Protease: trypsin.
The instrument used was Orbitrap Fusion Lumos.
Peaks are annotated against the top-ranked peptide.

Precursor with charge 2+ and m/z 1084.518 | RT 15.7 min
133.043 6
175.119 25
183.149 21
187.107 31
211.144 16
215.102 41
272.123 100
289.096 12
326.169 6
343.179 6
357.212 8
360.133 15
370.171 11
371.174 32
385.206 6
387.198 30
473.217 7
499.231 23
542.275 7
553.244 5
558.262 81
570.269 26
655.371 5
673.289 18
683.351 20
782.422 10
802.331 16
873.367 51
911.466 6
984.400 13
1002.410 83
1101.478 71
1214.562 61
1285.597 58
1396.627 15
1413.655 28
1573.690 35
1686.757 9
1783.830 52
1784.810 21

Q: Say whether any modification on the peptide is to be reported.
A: Affirmative: carbamidomethylation on C7.

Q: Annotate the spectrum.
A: 133.04 (Imm-C(cam)) | 175.12 (y1) | 183.15 (internal LP-CO) | 187.11 (a2) | 211.14 (internal LP) | 215.10 (b2) | 272.12 (b3) | 289.10 (internal C[Carbamidomethyl]Q) | 357.21 (a4) | 360.13 (internal C[Carbamidomethyl]QA) | 370.17 (y3-NH3) | 371.17 (internal PLC[Carbamidomethyl]) | 385.21 (b4) | 387.20 (y3) | 473.22 (internal LC[Carbamidomethyl]QA) | 499.23 (internal PLC[Carbamidomethyl]Q) | 558.26 (y5) | 570.27 (internal PLC[Carbamidomethyl]QA) | 673.29 (y6) | 683.35 (internal PLC[Carbamidomethyl]QAL) | 802.33 (y7) | 873.37 (y8) | 984.40 (y9-H2O) | 1002.41 (y9) | 1101.48 (y10) | 1214.56 (y11) | 1285.60 (y12) | 1396.63 (y13-NH3) | 1413.66 (y13) | 1573.69 (y14) | 1686.76 (y15) | 1783.83 (y16)

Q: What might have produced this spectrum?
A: DVGLPLC[Carbamidomethyl]QALVEAEDGNPDR - very high